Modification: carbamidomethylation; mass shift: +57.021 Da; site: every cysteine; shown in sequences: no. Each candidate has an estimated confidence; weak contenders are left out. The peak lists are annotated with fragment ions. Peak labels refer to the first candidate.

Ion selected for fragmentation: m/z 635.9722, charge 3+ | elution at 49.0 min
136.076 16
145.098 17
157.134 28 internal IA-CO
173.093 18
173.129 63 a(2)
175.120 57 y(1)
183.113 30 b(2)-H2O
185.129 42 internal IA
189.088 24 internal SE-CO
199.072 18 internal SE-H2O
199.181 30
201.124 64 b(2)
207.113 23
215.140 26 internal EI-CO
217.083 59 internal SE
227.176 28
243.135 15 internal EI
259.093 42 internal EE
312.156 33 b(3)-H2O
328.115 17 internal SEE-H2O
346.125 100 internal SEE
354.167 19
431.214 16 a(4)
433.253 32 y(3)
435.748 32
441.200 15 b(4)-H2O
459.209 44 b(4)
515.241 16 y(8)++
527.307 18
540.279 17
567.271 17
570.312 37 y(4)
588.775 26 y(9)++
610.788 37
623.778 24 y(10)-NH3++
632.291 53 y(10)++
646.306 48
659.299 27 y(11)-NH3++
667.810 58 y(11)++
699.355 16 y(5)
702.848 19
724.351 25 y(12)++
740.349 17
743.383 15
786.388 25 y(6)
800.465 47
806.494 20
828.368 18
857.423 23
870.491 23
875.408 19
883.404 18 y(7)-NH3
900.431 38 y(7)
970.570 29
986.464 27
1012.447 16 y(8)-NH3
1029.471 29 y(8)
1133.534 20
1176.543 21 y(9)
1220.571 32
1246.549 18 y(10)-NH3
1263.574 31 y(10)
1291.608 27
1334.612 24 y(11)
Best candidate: ISEEIASFENSEHSK(+43.01)R (confidence 90%)
Calculated monoisotopic mass: 1904.8864 Da
Intensity explained: 65%
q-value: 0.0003
Protein match: Chromosome partition protein Smc (smc, A0A2L1CC80)
Location: 804-819

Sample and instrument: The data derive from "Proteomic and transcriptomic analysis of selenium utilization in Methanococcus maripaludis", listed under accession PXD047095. Organism of origin: Methanococcus maripaludis. Recorded for this sample: strain: JJ (DSM 2067); genome: CP026606; material: cells; medium: McSe medium. Digest: trypsin. Fragmentation: HCD; instrument: Q Exactive.